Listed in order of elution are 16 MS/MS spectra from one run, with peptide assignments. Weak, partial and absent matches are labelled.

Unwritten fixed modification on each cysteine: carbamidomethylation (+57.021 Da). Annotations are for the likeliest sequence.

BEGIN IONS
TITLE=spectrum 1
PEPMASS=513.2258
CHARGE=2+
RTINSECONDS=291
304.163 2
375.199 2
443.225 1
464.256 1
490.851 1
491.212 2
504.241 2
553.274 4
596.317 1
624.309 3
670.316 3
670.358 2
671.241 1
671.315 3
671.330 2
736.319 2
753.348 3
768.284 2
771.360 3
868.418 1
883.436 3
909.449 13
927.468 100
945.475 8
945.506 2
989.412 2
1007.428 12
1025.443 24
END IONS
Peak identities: {"304.16": "y2", "375.20": "y3", "504.24": "y4", "553.27": "b5-98", "624.31": "b6-98", "670.32": "y6-98", "671.24": "y5", "753.35": "b7-98", "771.36": "y7-98", "1025.44": "parent"}
Interpretation: RTPS(+79.97)EAER
Probability: 0.85
Also possible: another sequence or form (prob. 0.15)
Calculated monoisotopic mass: 1024.4339 Da
Matched intensity: 23%
Residues whose order the peaks leave open: R1-P3, E7-R8

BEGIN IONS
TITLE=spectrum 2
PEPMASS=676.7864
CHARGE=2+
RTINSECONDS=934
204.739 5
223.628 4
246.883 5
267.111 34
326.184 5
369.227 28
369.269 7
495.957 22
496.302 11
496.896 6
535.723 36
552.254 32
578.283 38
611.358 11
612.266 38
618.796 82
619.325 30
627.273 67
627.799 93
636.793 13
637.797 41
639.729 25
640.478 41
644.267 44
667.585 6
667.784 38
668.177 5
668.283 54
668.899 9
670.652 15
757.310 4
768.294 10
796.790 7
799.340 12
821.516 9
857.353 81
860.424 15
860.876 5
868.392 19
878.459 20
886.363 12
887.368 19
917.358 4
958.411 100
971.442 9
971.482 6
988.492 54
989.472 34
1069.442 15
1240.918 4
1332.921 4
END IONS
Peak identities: {"267.11": "b2", "369.23": "y3", "612.27": "y10^2", "619.33": "y5", "627.80": "parent-98^2", "667.78": "parent-18^2", "668.28": "parent-17^2", "799.34": "b7-98", "958.41": "y8", "988.49": "y9-98", "1069.44": "y9-17"}
Interpretation: EHQTS(+79.97)AYSPPR
Probability: 0.70
Also possible: EHQTSAYS(+79.97)PPR (prob. 0.15); EHQT(+79.97)SAYSPPR (prob. 0.10)

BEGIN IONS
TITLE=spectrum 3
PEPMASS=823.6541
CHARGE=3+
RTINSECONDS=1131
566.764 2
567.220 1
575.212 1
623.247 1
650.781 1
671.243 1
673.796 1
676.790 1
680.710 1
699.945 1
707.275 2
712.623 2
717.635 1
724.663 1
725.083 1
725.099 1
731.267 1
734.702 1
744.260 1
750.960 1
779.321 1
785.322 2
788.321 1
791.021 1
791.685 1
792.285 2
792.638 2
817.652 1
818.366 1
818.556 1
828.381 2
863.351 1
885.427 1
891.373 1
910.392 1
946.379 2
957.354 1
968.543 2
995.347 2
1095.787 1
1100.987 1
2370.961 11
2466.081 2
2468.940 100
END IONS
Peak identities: {"676.79": "y11^2", "744.26": "b6", "817.65": "parent-18^3", "828.38": "y7", "863.35": "y14^2", "995.35": "y16-18^2", "2468.94": "parent"}
Interpretation: YGLQDS(+79.97)DEEEEEHPSKTS(+79.97)TK
Probability: 0.10
Also possible: YGLQDS(+79.97)DEEEEEHPS(+79.97)KTSTK (prob. 0.10); Y(+79.97)GLQDSDEEEEEHPSKTS(+79.97)TK (prob. 0.05); Y(+79.97)GLQDSDEEEEEHPS(+79.97)KTSTK (prob. 0.05); another sequence or form (prob. 0.70)

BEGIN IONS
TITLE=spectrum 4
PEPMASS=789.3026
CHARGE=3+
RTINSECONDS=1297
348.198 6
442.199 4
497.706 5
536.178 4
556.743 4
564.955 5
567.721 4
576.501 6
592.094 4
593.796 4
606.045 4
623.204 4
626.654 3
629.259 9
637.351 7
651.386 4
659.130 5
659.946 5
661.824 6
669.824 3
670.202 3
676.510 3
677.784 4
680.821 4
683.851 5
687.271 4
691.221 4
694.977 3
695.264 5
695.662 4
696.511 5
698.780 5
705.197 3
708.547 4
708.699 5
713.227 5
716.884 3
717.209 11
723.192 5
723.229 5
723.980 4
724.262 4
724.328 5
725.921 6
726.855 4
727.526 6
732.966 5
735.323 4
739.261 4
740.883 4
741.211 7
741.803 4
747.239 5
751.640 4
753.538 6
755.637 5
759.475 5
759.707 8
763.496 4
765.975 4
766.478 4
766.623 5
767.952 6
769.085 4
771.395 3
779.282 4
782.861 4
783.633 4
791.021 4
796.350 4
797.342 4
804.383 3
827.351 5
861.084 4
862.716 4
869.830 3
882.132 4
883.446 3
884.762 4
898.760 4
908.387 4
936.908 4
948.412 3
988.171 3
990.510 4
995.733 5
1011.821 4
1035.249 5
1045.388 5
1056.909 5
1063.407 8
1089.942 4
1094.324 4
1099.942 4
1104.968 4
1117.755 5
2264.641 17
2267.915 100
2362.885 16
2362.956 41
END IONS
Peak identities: {"687.27": "b7-98", "783.63": "parent-17^3", "936.91": "y18-98^2", "1099.94": "y20^2"}
Interpretation: S(+79.97)PMSTNSSVHTGS(+79.97)DVEQDAEK
Probability: 0.35
Also possible: S(+79.97)PMSTNSSVHT(+79.97)GSDVEQDAEK (prob. 0.15); another sequence or form (prob. 0.50)

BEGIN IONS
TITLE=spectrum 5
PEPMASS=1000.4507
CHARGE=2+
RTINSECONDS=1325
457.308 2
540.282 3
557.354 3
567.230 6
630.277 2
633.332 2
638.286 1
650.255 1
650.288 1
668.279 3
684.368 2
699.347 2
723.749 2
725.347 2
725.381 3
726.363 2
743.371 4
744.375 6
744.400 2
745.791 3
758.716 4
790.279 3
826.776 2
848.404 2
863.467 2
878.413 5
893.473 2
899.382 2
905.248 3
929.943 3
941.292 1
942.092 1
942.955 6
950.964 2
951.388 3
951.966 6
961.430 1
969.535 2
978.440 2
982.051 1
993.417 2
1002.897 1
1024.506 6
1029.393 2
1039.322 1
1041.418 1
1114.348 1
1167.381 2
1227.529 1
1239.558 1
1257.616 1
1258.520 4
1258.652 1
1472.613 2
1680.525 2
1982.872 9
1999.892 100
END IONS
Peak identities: {"567.23": "y4", "668.28": "y5", "743.37": "b8", "878.41": "y7", "899.38": "y16-18^2", "1024.51": "b11-98", "1041.42": "y8-18", "1472.61": "y12", "1999.89": "parent"}
Interpretation: LAGGQTSQPTT(+79.97)PLTS(+79.97)PQR
Probability: 0.80
Also possible: LAGGQTSQPT(+79.97)TPLTS(+79.97)PQR (prob. 0.05); another sequence or form (prob. 0.15)

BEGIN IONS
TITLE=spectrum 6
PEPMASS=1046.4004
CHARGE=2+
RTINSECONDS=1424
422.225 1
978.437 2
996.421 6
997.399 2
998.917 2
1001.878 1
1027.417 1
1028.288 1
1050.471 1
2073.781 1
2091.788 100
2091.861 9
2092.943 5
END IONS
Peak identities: {"978.44": "y8", "997.40": "parent-98^2", "2091.79": "parent"}
Interpretation: RENGEGGSCS(+79.97)PFPS(+79.97)PEPK
Probability: 0.40
Also possible: RENGEGGS(+79.97)CSPFPS(+79.97)PEPK (prob. 0.15); another sequence or form (prob. 0.45)

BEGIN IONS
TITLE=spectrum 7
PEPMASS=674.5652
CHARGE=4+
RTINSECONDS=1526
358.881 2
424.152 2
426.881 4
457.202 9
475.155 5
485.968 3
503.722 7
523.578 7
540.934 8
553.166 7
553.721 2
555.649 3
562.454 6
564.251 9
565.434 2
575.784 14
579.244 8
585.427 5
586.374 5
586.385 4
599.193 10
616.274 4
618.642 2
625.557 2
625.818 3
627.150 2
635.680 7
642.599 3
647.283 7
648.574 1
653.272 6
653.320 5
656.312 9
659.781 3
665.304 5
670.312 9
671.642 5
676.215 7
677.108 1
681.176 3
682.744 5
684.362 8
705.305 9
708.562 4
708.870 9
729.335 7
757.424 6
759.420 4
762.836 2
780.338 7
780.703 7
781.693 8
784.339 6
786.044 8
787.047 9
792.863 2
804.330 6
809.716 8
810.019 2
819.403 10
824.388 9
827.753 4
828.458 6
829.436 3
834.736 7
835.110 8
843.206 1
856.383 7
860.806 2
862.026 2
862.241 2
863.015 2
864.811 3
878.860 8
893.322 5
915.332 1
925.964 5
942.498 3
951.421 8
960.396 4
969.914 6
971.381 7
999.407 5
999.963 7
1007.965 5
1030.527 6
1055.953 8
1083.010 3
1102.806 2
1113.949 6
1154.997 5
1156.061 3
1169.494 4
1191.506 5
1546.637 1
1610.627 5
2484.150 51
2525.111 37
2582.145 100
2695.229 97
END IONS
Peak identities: {"656.31": "b12-18^2", "665.30": "b12^2", "670.31": "parent-17^4", "757.42": "y7", "828.46": "y8", "942.50": "y9", "960.40": "b9", "969.91": "b18^2", "999.41": "b10-18", "1055.95": "b20^2", "2484.15": "y24-98", "2525.11": "y23", "2582.15": "y24", "2695.23": "parent"}
Interpretation: LGADESEEEGRRGSLS(+79.97)NAGDPEIVK
Probability: 0.50
Also possible: LGADESEEEGRRGS(+79.97)LSNAGDPEIVK (prob. 0.25); LGADES(+79.97)EEEGRRGSLSNAGDPEIVK (prob. 0.10)

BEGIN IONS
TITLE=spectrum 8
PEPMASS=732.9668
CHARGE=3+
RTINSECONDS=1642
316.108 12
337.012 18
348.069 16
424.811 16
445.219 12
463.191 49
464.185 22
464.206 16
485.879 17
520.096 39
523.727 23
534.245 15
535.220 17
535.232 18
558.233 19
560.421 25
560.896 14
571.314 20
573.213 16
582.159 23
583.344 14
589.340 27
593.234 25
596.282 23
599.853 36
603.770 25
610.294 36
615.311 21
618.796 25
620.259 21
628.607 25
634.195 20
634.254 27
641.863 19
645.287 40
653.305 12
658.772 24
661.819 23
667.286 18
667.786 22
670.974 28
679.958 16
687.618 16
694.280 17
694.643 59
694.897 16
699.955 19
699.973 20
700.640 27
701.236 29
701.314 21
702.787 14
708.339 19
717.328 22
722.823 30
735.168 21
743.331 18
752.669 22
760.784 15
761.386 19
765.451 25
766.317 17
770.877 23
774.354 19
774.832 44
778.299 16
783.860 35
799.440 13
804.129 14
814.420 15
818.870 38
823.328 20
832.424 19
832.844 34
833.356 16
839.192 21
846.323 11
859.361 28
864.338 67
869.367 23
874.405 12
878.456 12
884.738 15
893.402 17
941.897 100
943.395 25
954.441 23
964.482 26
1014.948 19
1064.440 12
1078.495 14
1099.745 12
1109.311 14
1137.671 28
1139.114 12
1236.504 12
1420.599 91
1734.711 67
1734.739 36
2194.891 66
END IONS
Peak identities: {"316.11": "b3", "658.77": "y11-17^2", "661.82": "y12-98^2", "667.29": "y11^2", "667.79": "y11^2 iso1", "766.32": "y13-17^2", "774.83": "y13^2", "778.30": "y5", "818.87": "y15-98^2", "823.33": "y14-18^2", "846.32": "b8-18", "859.36": "y15-17^2", "864.34": "b8", "1236.50": "y10", "1420.60": "y12", "1734.71": "y15"}
Interpretation: ADEFADQSPGNLSSS(+79.97)S(+79.97)LRR
Probability: 0.20
Also possible: ADEFADQSPGNLS(+79.97)S(+79.97)SSLRR (prob. 0.15); ADEFADQSPGNLS(+79.97)SS(+79.97)SLRR (prob. 0.15); ADEFADQSPGNLS(+79.97)SSS(+79.97)LRR (prob. 0.15); another sequence or form (prob. 0.35)

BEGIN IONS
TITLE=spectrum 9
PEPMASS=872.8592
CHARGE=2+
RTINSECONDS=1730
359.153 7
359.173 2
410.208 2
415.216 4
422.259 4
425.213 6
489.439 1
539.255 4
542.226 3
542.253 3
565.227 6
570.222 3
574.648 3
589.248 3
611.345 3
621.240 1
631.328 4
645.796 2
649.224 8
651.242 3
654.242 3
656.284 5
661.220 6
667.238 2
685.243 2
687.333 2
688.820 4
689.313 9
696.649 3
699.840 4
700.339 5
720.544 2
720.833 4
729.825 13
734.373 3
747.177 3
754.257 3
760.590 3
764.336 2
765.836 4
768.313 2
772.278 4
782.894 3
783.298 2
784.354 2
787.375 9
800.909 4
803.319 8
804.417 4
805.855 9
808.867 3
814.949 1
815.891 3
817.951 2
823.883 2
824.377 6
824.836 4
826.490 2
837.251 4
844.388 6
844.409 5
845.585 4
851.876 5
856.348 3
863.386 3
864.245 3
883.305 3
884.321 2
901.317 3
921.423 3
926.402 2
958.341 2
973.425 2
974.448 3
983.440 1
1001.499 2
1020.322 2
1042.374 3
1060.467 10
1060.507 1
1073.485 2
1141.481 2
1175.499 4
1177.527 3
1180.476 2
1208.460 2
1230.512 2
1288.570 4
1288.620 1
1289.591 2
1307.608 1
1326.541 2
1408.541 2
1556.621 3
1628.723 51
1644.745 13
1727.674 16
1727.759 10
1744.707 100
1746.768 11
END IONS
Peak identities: {"359.15": "b4-98", "425.21": "y3", "539.26": "y4", "570.22": "b5", "667.24": "b6-18", "685.24": "b6", "729.83": "y13-98^2", "754.26": "b7-18", "772.28": "b7", "787.38": "y6", "823.88": "parent-98^2", "844.39": "y7", "883.31": "b8-18", "901.32": "b8", "958.34": "b9", "973.43": "y8", "1060.47": "y9", "1175.50": "y10", "1288.57": "y11", "1556.62": "y13", "1744.71": "parent"}
Interpretation: TSST(+79.97)LDSEGTFNSYR
Probability: 0.75
Also possible: TSS(+79.97)TLDSEGTFNSYR (prob. 0.20)

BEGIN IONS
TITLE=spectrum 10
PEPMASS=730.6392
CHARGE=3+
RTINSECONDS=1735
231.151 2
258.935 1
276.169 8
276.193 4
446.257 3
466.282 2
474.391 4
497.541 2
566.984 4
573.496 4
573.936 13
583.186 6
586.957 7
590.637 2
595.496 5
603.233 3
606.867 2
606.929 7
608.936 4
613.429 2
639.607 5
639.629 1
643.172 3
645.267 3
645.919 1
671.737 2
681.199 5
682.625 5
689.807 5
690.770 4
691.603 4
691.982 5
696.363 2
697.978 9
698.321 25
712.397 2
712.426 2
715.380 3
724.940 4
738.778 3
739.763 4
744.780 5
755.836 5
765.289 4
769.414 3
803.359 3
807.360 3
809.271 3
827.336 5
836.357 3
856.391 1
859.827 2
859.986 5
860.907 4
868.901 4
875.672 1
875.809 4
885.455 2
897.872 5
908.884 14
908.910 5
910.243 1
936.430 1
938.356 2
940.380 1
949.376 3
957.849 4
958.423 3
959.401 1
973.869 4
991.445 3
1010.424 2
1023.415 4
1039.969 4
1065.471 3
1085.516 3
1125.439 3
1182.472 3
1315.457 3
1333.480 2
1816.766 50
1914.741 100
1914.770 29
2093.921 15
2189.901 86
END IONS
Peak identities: {"276.17": "b2", "466.28": "y4-98", "690.77": "y12-98^2", "696.36": "y6-98", "697.98": "parent-98^3", "712.40": "b6", "739.76": "y12^2", "769.41": "b7", "908.88": "y16-98^2", "936.43": "b8", "949.38": "y16-17^2", "1010.42": "y8", "1065.47": "b9", "1125.44": "y9", "1816.77": "y16-98", "1914.74": "y16", "2189.90": "parent"}
Interpretation: FKPPLEGS(+79.97)EDSETEHT(+79.97)VK
Probability: 0.40
Also possible: FKPPLEGS(+79.97)EDSET(+79.97)EHTVK (prob. 0.30); FKPPLEGS(+79.97)EDS(+79.97)ETEHTVK (prob. 0.20)

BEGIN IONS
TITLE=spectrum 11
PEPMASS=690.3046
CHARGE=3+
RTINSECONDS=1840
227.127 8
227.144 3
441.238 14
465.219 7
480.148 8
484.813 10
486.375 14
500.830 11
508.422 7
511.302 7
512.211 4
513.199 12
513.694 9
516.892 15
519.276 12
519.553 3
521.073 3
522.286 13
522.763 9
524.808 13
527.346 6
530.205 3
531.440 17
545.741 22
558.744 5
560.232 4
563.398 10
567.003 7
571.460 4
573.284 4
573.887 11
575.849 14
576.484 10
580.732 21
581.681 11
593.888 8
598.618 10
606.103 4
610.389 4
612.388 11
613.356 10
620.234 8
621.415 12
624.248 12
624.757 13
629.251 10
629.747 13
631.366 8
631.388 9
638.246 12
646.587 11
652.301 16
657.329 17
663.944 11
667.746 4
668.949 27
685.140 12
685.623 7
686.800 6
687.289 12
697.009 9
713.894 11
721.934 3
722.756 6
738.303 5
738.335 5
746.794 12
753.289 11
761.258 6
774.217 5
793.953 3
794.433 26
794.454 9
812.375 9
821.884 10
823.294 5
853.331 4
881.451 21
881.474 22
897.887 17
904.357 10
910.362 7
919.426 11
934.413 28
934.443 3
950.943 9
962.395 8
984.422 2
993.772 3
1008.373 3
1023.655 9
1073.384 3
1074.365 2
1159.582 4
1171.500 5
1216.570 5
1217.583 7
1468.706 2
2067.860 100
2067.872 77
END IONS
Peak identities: {"441.24": "y7^2", "512.21": "b4", "513.20": "b9^2", "522.76": "y8^2", "545.74": "b10-98^2", "613.36": "y5-18", "631.37": "y5", "638.25": "b11^2", "738.30": "b6", "794.43": "y6", "812.38": "b8-98", "853.33": "b7", "881.45": "y7", "910.36": "b8", "984.42": "y16^2", "1008.37": "b9-17", "1216.57": "y10", "1217.58": "y10 iso1"}
Interpretation: TTKT(+79.97)PEDGDYSYEIIEK
Probability: 0.70
Also possible: TT(+79.97)KTPEDGDYSYEIIEK (prob. 0.15); T(+79.97)TKTPEDGDYSYEIIEK (prob. 0.10)

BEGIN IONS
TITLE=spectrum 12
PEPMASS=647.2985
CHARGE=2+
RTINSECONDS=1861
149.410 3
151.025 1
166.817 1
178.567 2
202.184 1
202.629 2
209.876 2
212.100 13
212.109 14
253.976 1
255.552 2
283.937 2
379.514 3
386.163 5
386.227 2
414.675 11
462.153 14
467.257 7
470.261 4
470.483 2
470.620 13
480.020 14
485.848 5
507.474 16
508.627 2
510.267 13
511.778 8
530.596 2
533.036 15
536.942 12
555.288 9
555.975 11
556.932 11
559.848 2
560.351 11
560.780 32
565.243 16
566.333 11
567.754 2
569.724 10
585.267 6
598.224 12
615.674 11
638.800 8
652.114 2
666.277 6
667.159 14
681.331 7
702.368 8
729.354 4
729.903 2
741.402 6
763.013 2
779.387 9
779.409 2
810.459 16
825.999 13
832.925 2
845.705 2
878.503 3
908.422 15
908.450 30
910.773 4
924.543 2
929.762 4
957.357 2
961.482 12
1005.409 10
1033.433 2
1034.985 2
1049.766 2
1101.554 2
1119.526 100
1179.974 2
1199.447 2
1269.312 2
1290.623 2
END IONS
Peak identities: {"386.16": "b4", "467.26": "y5-98", "555.29": "internal-PNPFV", "565.24": "y5", "566.33": "y6-98", "729.35": "b7", "810.46": "y8-98", "908.42": "y8", "1119.53": "y10"}
Interpretation: SSPNPFVGS(+79.97)PPK
Probability: 0.90
Calculated monoisotopic mass: 1292.5802 Da
Matched intensity: 29%
Residues whose order the peaks leave open: P3-N4, P5-V7, G8-K12

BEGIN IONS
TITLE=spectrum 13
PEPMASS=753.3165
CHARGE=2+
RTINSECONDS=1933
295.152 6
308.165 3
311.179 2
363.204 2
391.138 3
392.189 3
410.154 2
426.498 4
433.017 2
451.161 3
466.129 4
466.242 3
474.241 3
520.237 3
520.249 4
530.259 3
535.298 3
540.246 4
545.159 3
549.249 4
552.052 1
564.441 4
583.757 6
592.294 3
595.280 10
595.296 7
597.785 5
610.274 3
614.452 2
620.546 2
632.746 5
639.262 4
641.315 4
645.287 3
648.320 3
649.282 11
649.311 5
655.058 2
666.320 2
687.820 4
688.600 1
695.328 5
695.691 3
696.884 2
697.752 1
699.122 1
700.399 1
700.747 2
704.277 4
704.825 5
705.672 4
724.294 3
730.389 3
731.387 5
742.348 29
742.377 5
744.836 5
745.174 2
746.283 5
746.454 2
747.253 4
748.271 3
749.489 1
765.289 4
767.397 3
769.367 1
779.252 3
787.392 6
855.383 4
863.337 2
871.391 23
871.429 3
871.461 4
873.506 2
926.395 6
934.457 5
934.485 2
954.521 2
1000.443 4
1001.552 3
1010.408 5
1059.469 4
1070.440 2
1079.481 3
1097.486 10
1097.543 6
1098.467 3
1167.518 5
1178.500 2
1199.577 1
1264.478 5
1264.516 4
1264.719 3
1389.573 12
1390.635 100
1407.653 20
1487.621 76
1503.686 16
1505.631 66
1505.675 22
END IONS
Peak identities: {"391.14": "b3-18", "466.24": "y3", "540.25": "y8-18^2", "549.25": "y8^2", "583.76": "y9-98^2", "595.28": "y4", "632.75": "y9^2", "742.35": "y5", "746.28": "b6-18", "747.25": "b6-17", "871.39": "y6", "1000.44": "y7", "1079.48": "y8-18", "1097.49": "y8", "1264.48": "y9", "1505.63": "parent"}
Interpretation: QIS(+79.97)PEEFEYQR
Probability: 0.99
Calculated monoisotopic mass: 1504.6235 Da
Matched intensity: 27%
Residues whose order the peaks leave open: Q1-I2, Y9-R11

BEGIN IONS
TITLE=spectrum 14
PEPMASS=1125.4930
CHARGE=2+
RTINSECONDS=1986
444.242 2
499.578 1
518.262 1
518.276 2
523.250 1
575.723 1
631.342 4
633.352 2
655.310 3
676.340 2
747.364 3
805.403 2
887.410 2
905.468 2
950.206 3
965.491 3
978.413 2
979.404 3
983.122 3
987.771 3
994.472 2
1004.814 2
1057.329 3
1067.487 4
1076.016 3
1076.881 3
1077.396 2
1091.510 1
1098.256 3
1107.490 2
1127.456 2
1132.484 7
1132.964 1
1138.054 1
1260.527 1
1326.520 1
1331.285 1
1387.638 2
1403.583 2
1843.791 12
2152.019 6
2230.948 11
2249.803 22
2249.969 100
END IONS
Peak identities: {"518.26": "y5", "631.34": "y6", "676.34": "b7", "747.36": "b8", "887.41": "b10-18", "994.47": "y9", "1091.51": "y10", "1843.79": "y18", "2249.97": "parent"}
Interpretation: SAFTPATATGSS(+79.97)PS(+79.97)PVLGQGEK
Probability: 0.45
Also possible: SAFTPATATGS(+79.97)SPS(+79.97)PVLGQGEK (prob. 0.20); SAFTPATAT(+79.97)GSSPS(+79.97)PVLGQGEK (prob. 0.20); another sequence or form (prob. 0.15)

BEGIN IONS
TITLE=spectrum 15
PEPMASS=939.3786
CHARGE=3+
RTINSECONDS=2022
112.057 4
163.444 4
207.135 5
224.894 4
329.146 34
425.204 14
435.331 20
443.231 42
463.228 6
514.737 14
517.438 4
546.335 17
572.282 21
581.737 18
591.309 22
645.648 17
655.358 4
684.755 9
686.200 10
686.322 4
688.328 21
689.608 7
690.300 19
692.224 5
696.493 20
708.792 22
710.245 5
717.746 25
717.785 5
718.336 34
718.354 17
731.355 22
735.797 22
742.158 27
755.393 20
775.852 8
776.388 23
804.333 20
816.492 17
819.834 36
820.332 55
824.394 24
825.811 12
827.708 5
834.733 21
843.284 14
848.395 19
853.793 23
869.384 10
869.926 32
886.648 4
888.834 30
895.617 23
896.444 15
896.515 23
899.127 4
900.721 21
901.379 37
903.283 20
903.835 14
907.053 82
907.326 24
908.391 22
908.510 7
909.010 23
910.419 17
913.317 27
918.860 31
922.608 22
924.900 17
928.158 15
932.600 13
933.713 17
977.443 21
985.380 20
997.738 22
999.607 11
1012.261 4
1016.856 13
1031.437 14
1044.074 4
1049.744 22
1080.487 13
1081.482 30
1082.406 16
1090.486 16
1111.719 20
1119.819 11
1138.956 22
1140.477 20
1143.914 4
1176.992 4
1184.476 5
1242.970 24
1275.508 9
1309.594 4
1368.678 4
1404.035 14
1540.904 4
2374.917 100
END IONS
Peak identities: {"329.15": "b3", "425.20": "b4-17", "572.28": "y5-18", "718.35": "y6", "819.83": "y14^2", "820.33": "y14^2 iso1", "896.44": "b8", "933.71": "parent-17^3", "1016.86": "y17-17^2", "1080.49": "b10-98", "1138.96": "y20-98^2", "1275.51": "b11", "2374.92": "y20"}
Interpretation: QEAIPDLEDS(+79.97)PPVS(+79.97)DSEEQQESAR
Probability: 0.40
Also possible: QEAIPDLEDS(+79.97)PPVSDS(+79.97)EEQQESAR (prob. 0.30); QEAIPDLEDSPPVS(+79.97)DS(+79.97)EEQQESAR (prob. 0.15); another sequence or form (prob. 0.15)

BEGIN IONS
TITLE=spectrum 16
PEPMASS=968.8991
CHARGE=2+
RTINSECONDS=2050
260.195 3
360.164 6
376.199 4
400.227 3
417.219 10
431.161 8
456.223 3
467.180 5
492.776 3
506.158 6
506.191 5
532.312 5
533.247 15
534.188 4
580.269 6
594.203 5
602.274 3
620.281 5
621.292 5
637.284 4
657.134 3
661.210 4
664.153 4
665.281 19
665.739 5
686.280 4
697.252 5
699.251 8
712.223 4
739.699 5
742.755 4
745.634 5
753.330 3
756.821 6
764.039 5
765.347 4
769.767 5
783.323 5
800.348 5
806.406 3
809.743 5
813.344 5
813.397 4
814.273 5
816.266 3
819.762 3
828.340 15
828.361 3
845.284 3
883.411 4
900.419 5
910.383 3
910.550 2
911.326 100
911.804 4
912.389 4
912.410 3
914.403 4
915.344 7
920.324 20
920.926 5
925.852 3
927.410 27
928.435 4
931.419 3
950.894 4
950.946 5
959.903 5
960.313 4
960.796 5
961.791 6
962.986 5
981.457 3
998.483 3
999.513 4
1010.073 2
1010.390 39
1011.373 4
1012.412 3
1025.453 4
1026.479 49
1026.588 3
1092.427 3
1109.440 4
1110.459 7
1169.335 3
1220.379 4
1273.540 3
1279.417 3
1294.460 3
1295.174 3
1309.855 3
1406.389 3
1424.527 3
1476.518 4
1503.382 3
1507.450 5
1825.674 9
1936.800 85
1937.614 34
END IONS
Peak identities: {"417.22": "y3", "534.19": "b5-18", "637.28": "a6", "665.28": "b6", "699.25": "y5", "800.35": "a7", "813.34": "y7-98", "814.27": "y6", "828.34": "b7", "911.33": "y7", "912.41": "y8-98", "927.41": "b8", "959.90": "parent-18^2", "998.48": "a9", "1010.39": "y8", "1026.48": "b9", "1092.43": "y9-17", "1936.80": "parent"}
Interpretation: GYSDEIYVVPDDS(+79.97)QNR
Probability: 0.90
Calculated monoisotopic mass: 1935.7888 Da
Matched intensity: 49%
Residues whose order the peaks leave open: G1-I6, D12-S13, Q14-R16

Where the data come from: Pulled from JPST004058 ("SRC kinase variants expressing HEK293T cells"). The sample under study is from Homo sapiens. Sample conditions: strain: HEK293T; material: cell lysate; extract: TiO2 phosphopeptide enrichment. Digestion of the proteins employed trypsin.